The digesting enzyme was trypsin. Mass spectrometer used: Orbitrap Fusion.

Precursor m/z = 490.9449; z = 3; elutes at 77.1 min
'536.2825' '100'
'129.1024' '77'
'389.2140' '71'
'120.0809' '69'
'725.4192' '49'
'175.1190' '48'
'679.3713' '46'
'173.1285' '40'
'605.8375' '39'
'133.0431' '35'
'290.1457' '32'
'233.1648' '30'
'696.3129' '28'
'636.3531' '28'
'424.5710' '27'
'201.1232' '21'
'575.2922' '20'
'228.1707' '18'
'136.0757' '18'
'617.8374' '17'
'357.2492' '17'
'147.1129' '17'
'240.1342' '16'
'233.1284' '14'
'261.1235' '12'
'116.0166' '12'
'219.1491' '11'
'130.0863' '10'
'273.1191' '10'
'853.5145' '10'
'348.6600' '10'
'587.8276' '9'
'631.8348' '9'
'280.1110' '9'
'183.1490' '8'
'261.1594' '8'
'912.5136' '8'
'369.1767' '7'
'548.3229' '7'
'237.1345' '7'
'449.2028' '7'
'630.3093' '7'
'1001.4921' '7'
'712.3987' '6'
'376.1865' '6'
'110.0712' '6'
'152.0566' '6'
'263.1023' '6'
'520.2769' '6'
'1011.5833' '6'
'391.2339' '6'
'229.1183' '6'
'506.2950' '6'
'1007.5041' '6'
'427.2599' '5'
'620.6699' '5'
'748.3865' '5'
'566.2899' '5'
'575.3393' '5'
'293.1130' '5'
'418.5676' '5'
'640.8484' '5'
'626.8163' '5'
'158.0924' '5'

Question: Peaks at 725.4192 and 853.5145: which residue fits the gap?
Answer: Gap 128.0953: lysine (K), residue mass 128.0950.

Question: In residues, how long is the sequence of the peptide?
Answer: A total of 13 residues.

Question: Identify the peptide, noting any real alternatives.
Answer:
  IFDLEKPAAEPLK | 0.99

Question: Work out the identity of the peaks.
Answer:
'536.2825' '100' unknown
'129.1024' '77' y1-H2O
'389.2140' '71' unknown
'120.0809' '69' imm. F
'725.4192' '49' y7
'175.1190' '48' unknown
'679.3713' '46' y12 2+
'173.1285' '40' unknown
'605.8375' '39' y11 2+
'133.0431' '35' unknown
'290.1457' '32' unknown
'233.1648' '30' a2
'696.3129' '28' unknown
'636.3531' '28' unknown
'424.5710' '27' unknown
'201.1232' '21' unknown
'575.2922' '20' unknown
'228.1707' '18' unknown
'136.0757' '18' unknown
'617.8374' '17' unknown
'357.2492' '17' y3
'147.1129' '17' y1
'240.1342' '16' internal-PAA
'233.1284' '14' unknown
'261.1235' '12' unknown
'116.0166' '12' unknown
'219.1491' '11' unknown
'130.0863' '10' y1-NH3
'273.1191' '10' unknown
'853.5145' '10' y8
'348.6600' '10' unknown
'587.8276' '9' unknown
'631.8348' '9' unknown
'280.1110' '9' unknown
'183.1490' '8' unknown
'261.1594' '8' b2
'912.5136' '8' unknown
'369.1767' '7' internal-PAAE
'548.3229' '7' y10 2+
'237.1345' '7' unknown
'449.2028' '7' unknown
'630.3093' '7' unknown
'1001.4921' '7' unknown
'712.3987' '6' unknown
'376.1865' '6' b3
'110.0712' '6' unknown
'152.0566' '6' unknown
'263.1023' '6' unknown
'520.2769' '6' unknown
'1011.5833' '6' unknown
'391.2339' '6' unknown
'229.1183' '6' unknown
'506.2950' '6' unknown
'1007.5041' '6' unknown
'427.2599' '5' y8 2+
'620.6699' '5' unknown
'748.3865' '5' unknown
'566.2899' '5' unknown
'575.3393' '5' unknown
'293.1130' '5' unknown
'418.5676' '5' unknown
'640.8484' '5' unknown
'626.8163' '5' unknown
'158.0924' '5' unknown
Further peaks fit a co-eluting peptide: SLPYVTVHSELVK (3+), giving b2 201.1232, y5 575.3393, y6 712.3987, y8 912.5136, y9 1011.5833